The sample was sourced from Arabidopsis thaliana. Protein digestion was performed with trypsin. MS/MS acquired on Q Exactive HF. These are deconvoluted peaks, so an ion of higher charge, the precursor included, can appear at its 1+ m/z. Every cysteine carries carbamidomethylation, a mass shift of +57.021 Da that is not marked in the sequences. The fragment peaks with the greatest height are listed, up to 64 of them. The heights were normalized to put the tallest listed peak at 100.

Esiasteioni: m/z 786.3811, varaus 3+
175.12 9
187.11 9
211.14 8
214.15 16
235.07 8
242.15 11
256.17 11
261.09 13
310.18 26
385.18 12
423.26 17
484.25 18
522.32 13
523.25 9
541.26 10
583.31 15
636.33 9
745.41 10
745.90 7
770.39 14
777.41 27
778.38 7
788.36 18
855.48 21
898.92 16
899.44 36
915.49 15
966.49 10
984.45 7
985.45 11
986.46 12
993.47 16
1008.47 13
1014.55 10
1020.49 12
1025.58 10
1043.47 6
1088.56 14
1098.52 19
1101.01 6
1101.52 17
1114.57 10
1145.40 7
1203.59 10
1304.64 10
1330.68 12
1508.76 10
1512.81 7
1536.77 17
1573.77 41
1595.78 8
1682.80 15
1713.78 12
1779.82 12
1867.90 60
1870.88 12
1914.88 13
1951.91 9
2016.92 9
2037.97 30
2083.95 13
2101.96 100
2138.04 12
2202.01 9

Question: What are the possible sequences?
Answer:
- GVVSM[Oxidation]ANSGPHTN[Deamidated]GSQFFVLYK, 0.98

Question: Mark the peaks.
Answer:
- y2 +YK, 310.18
- y3 +L, 423.26
- y4 +V, 522.32
- y9, 1088.56
- y10 +N[Deamidated], 1203.59
- y11 +T, 1304.64
- y14 +GPH, 1595.78
- y15 +S, 1682.80
- y16²⁺ +N, 898.92
- y17 +A, 1867.90
- y19 +SM[Oxidation], 2101.96
- y20²⁺ +V, 1101.01
- b3 +GVV, 256.17
- y16-NH3, 1779.82
- y19-H2O, 2083.95

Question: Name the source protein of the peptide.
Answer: Peptidyl-prolyl cis-trans isomerase CYP65 (CYP65, Q9FJX0), residues 428 to 449; the same sequence is also encoded elsewhere (other genes: 3).

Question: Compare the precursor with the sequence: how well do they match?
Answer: The error is +2.4 ppm relative to the theoretical m/z of 786.3792.

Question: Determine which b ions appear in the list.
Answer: b3.

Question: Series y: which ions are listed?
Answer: y2, y3, y4, y9, y10, y11, y14, y15, y16, y17, y19 and y20.